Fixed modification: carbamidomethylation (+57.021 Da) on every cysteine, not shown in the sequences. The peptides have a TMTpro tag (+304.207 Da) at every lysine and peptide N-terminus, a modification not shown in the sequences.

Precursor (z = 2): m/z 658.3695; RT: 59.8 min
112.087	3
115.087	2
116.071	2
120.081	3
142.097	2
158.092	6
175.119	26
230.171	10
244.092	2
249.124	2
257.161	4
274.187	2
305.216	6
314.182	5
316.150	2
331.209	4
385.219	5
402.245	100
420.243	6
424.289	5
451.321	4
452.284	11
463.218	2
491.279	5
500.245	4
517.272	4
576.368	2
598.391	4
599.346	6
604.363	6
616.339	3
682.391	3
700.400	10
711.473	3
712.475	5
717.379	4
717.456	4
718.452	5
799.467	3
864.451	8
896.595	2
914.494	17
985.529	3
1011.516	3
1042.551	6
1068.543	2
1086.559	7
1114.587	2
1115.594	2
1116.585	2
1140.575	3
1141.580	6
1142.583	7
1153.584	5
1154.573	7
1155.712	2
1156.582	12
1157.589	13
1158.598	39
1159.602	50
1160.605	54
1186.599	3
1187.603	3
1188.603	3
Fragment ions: 175.119 (y1 +R), 274.187 (y2 +V), 331.209 (y3 +G), 402.245 (y4 +A), 517.272 (y5 +D), 616.339 (y6 +V), 864.451 (y8 +FT), 452.284 (b1 +F), 599.346 (b2 +F), 700.400 (b3 +T), 799.467 (b4 +V), 914.494 (b5 +D), 985.529 (b6 +A), 1042.551 (b7 +G), 158.092 (y1-NH3), 257.161 (y2-NH3), 314.182 (y3-NH3), 385.219 (y4-NH3), 500.245 (y5-NH3), 682.391 (b3-H2O), 424.289 (a1), 244.092 (int DAG), 249.124 (int FT), 316.150 (int TVD), 463.218 (int FTVD), 112.087 (R-NH3 immonium), 120.081 (F immonium), 305.216 (whole tag)
Best hit: FFTVDAGVR (confident)
Elemental formula: C55[13C]7H95N13[15N]2O16
Precursor mass error: -0.9 ppm
Intensity explained: 47%
From protein: Cochlin (COCH, O43405)
Location: 255-263
Protein's organism: Homo sapiens
Observed mass: 1314.724 Da

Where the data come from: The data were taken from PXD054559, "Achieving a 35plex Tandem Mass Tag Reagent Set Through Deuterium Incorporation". The sample comes from Homo sapiens. Recorded for this sample: material: cells. The peptides come from proteins digested with trypsin. Fragmentation mode: HCD.